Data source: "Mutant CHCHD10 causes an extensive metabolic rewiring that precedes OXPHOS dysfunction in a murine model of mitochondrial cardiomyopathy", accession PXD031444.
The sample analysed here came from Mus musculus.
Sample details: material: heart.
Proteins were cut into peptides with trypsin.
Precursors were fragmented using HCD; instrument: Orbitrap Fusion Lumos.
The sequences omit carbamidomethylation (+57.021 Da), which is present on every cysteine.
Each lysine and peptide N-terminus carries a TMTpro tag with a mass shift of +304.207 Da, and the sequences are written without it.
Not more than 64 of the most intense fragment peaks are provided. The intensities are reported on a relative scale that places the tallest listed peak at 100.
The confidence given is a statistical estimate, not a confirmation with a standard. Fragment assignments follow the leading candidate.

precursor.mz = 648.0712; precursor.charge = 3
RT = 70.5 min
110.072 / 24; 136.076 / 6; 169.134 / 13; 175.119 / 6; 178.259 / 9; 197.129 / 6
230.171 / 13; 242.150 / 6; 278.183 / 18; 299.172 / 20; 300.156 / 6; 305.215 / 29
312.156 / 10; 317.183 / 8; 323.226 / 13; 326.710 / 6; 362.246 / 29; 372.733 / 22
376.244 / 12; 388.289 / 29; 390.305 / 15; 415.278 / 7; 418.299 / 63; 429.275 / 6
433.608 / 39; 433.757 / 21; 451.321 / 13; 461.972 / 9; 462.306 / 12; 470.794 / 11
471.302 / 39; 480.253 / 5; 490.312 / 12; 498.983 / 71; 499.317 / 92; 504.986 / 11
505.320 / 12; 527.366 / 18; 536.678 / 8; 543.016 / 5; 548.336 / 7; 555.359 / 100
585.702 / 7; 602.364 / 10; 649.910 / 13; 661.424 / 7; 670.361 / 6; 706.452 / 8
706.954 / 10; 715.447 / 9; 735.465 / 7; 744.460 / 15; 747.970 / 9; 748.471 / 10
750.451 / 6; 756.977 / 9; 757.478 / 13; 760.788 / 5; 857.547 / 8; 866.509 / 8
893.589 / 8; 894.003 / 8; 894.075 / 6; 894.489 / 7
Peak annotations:
| m/z | ion |
|---|---|
| 317.183 | y3 |
| 418.299 | b1 |
| 555.359 | b2 |
| 278.183 | b2 2+ |
| 326.710 | b3 2+ |
| 376.244 | b4 2+ |
| 866.509 | b5 |
| 433.757 | b5 2+ |
| 649.910 | b6 2+ |
| 706.452 | b7 2+ |
| 756.977 | b8 2+ |
| 299.172 | y3-H2O |
| 300.156 | y3-NH3 |
| 747.970 | b8-H2O 2+ |
| 390.305 | a1 |
| 527.366 | a2 |
| 312.156 | PVD internal |
| 661.424 | DKL internal |
| 744.460 | PVDK internal |
| 857.547 | PVDKL internal |
| 110.072 | H immonium |
| 305.215 | intact tag |
| 706.954 | b7 2+ isotope |
| 748.471 | b8-H2O 2+ isotope |
| 757.478 | b8 2+ isotope |
Peptide candidates:
#1 IHPVDKLTIQGL	very high
Theoretical neutral mass: 1941.1908 Da | Error: +0.5 ppm | Cleavages seen: 9 of 11 | Protein: Aconitate hydratase, mitochondrial (Aco2, Q99KI0) | Measured neutral mass: 1941.192 Da